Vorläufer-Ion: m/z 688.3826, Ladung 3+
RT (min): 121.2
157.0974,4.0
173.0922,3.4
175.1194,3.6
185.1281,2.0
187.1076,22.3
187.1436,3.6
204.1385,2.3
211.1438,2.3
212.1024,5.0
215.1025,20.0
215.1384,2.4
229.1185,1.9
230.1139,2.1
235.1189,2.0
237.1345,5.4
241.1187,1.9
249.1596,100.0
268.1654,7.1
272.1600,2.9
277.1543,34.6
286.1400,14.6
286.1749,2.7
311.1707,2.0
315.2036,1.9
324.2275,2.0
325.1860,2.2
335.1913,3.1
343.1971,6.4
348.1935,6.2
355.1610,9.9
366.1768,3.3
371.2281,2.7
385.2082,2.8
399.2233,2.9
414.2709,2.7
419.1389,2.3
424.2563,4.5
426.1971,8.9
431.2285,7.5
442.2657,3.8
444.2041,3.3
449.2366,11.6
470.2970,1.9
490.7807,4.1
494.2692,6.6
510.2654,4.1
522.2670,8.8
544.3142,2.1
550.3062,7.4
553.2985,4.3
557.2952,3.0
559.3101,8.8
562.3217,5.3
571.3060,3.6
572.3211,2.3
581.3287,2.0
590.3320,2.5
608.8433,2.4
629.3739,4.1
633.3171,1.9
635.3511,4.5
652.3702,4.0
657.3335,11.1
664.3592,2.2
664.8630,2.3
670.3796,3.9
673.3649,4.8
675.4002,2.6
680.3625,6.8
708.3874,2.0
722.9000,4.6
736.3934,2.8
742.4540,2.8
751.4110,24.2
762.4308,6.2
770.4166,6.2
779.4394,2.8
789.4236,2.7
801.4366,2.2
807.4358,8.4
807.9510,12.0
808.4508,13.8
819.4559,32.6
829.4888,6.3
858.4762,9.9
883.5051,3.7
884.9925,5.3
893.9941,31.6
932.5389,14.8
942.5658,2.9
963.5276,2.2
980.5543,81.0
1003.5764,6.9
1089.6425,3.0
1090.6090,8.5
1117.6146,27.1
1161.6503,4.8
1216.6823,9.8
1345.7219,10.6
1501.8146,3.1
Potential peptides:
1. YIATLGVEVHPLIFFTSR 99%
Precursor error: +0.4 ppm | Intensity explained: 67% | Bonds covered: 14 of 17 | Protein match: GTP-binding nuclear protein (NEMVEDRAFT_v1g170199, A7SG05) | Protein positions: 39-56 | Species: Nematostella vectensis | Precursor neutral mass: 2062.126 Da | Order taken from the database: Y1-I2, F15-S17
Assigned peaks: 157.0974 [internal GV]; 173.0922 [internal AT]; 175.1194 [y1+]; 185.1281 [internal IA]; 187.1436 [internal TL-CO]; 211.1438 [internal PL]; 215.1384 [internal TL]; 229.1185 [internal VE]; 235.1189 [internal HP]; 237.1345 [internal VH]; 249.1596 [a2+]; 268.1654 [internal IAT-H2O]; 272.1600 [internal TLG]; 277.1543 [b2+]; 286.1400 [internal GVE]; 286.1749 [internal IAT]; 324.2275 [internal PLI]; 343.1971 [internal ATLG]; 348.1935 [b3+]; 366.1768 [internal EVH]; 371.2281 [internal TLGV]; 385.2082 [internal GVEV]; 399.2233 [internal LGVE]; 431.2285 [b4-H2O+]; 449.2366 [b4+]; 490.7807 [y8++]; 510.2654 [y4+]; 544.3142 [b5-H2O+]; 550.3062 [y9-H2O++]; 559.3101 [y9++]; 562.3217 [b5+]; 608.8433 [y10++]; 657.3335 [y5+]; 664.3592 [y11-H2O++]; 664.8630 [y11-H2O++ iso1]; 673.3649 [y11++]; 722.9000 [y12++]; 751.4110 [y13++]; 770.4166 [y6+]; 807.9510 [y14++]; 808.4508 [y14++ iso1]; 858.4762 [y15++]; 883.5051 [y7+]; 884.9925 [y16-H2O++]; 893.9941 [y16++]; 963.5276 [y8-NH3+]; 980.5543 [y8+]; 1117.6146 [y9+]; 1216.6823 [y10+]; 1345.7219 [y11+]; 1501.8146 [y13+]

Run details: Taxon: Nematostella vectensis. Protease: trypsin. Run on Q Exactive, fragmented with HCD.